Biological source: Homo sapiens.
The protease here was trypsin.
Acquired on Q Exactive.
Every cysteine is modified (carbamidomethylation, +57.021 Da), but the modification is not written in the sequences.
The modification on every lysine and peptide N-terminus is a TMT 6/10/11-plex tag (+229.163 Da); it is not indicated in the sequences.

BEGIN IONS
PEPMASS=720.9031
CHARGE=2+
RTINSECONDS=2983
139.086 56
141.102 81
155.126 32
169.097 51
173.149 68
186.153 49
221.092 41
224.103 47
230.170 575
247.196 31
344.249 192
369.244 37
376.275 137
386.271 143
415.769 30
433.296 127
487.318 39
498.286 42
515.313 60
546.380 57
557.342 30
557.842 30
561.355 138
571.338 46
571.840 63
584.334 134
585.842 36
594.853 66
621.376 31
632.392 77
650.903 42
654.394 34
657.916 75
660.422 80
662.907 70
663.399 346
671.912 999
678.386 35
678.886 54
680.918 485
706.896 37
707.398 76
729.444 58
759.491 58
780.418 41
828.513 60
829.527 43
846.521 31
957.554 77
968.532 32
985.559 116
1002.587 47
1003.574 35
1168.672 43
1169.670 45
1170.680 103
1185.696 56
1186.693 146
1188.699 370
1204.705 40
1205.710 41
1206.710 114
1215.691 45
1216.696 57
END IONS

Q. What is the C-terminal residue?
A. K (lysine).

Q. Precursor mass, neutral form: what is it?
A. Mass (neutral) 1439.792 Da, computed as (m/z − 1.00728) × 2.

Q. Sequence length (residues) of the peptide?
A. The peptide has 8 residues.

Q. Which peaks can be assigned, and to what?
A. 671.912 = prec-H3PO4²⁺ | 230.170 = tag ion | 386.271 = b1 | 376.275 = y1 | 584.334 = b3-H3PO4 | 433.296 = y2 | 660.422 = y4 | 957.554 = y7-H3PO4 | 828.513 = y6-H3PO4 | 515.313 = b2 | 759.491 = y5 | 546.380 = y3 | 498.286 = b2-NH3 | 487.318 = a2

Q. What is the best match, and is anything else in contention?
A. RES[Phospho]VNLGK
P(correct): 0.99